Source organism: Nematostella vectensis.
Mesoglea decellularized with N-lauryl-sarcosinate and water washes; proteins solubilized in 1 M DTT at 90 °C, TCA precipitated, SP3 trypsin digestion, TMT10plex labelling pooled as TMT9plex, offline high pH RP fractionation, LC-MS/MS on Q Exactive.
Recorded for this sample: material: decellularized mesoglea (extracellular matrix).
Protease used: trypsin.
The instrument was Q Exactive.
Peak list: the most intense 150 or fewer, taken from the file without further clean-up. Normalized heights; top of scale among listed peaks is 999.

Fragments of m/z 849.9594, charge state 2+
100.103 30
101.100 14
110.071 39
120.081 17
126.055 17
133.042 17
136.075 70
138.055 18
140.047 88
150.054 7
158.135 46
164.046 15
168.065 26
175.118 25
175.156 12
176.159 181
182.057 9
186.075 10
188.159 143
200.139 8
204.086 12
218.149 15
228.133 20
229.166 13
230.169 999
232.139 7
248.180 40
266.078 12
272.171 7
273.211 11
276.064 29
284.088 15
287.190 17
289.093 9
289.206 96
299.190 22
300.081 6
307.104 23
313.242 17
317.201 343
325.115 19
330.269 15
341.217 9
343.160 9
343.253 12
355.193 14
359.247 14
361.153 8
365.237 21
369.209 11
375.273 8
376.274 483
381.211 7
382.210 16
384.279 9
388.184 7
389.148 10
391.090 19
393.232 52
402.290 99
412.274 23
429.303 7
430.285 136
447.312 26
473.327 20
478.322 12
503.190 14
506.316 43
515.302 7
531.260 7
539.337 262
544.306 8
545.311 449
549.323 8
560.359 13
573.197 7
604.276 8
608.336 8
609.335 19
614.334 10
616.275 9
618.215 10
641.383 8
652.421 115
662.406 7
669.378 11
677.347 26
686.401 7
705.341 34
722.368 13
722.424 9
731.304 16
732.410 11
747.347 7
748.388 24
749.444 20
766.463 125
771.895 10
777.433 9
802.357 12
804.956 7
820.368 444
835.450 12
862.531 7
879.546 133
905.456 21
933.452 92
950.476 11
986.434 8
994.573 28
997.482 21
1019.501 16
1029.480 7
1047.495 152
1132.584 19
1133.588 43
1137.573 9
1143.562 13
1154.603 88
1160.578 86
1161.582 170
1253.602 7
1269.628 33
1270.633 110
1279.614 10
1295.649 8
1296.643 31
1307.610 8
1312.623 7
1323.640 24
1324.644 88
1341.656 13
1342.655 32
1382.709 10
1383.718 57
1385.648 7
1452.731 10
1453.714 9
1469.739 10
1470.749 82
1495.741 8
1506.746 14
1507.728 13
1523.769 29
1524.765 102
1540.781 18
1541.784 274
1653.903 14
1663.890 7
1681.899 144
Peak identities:
  133.042 imm C(cam)
  136.075 imm Y
  200.139 internal IN-CO
  228.133 internal IN
  230.169 whole tag
  276.064 internal DC(cam)
  289.206 a1
  317.201 b1
  341.217 internal INL
  343.160 internal DIN
  359.247 y1-NH3
  376.274 y1
  389.148 internal IDC(cam)
  391.090 internal DC(cam)D
  402.290 a2
  412.274 b2-H2O
  430.285 b2
  503.190 internal C(cam)DIN
  539.337 y2
  545.311 b3
  652.421 y3
  677.347 a4
  705.341 b4
  749.444 y4-NH3
  766.463 y4
  802.357 b5-H2O
  820.368 b5
  879.546 y5
  905.456 a6
  933.452 b6
  994.573 y6
  1019.501 a7
  1029.480 b7-H2O
  1047.495 b7
  1132.584 a8
  1137.573 y7-NH3
  1154.603 y7
  1160.578 b8
  1269.628 y8
  1295.649 a9
  1323.640 b9
  1382.709 y9
Best hit: (tmt)-SIDC(cam)DINLYK(tmt)
ID confidence: high, 99%
Modified residues: a TMT 6/10/11-plex tag on the N-terminus, carbamidomethylation on C4 and a TMT 6/10/11-plex tag on K10
Formula: C69[13C]8H125N15[15N]2O23S
Share of listed intensity explained: 62%
Backbone bonds with an ion: 9 of 9
From protein: polyribonucleotide nucleotidyltransferase (NEMVEDRAFT_v1g30443, A7RP27)
Position in protein: 316-325
Order not fixed by the main ion series: none